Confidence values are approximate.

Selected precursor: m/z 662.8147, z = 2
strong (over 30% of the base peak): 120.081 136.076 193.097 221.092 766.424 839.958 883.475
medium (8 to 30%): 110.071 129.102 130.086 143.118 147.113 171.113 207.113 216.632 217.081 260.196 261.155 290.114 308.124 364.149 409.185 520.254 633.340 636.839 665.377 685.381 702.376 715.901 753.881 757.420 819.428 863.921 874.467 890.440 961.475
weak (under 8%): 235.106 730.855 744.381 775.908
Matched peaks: 120.081 [F immonium], 129.102 [y1-H2O], 130.086 [y1-NH3], 147.113 [y1], 217.081 [b2], 261.155 [y2], 364.149 [b3], 520.254 [y5], 633.340 [y6], 890.440 [y8], 961.475 [y9]
Ranked matches:
1. TDFAEQLGAMNK [99%]
Modifications: none
Calculated mass: 1323.6129 Da
Precursor error: +1.5 ppm
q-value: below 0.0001
From protein: Nesprin-1 (Syne1, Q6ZWR6)
Species: Mus musculus
Precursor neutral mass: 1323.615 Da
Residues the ladder does not order: T1-D2, E5-Q6, G8-M10

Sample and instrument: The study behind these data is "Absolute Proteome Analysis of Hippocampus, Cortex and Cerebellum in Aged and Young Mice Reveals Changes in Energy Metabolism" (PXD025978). Derived from Mus musculus. Proteins were subjected to digestion with trypsin. Recorded with HCD fragmentation (instrument: Q Exactive HF).